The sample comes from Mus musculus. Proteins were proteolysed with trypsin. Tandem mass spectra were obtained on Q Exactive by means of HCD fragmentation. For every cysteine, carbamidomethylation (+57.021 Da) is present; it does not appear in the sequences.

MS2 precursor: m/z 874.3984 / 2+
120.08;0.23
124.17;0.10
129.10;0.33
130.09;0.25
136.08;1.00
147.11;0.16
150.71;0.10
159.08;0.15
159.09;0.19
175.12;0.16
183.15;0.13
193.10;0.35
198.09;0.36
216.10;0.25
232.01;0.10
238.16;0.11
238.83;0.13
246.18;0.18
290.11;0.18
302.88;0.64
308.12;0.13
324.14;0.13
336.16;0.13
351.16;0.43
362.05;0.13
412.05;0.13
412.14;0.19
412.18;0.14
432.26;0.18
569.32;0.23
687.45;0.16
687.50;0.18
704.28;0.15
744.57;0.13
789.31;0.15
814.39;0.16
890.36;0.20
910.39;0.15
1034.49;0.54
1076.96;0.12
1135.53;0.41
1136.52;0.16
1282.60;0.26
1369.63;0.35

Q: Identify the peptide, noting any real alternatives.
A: ASGYSFTGHNMYWVK
Match probability: 99%

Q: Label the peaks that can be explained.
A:
147.11  y1
246.18  y2
432.26  y3
1034.49  y8
1135.53  y9
1282.60  y10
1369.63  y11
159.08  b2
216.10  b3
129.10  y1-H2O
130.09  y1-NH3
198.09  b3-H2O
290.11  internal SGY-H2O
308.12  internal SGY
336.16  internal SFT
120.08  Imm-F
136.08  Imm-Y
159.09  Imm-W

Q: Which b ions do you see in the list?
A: b2 and b3.

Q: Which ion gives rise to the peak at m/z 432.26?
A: m/z 432.26 = y3; the last 3 residues (WVK), charge 1+.

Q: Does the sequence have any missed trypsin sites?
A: There are none.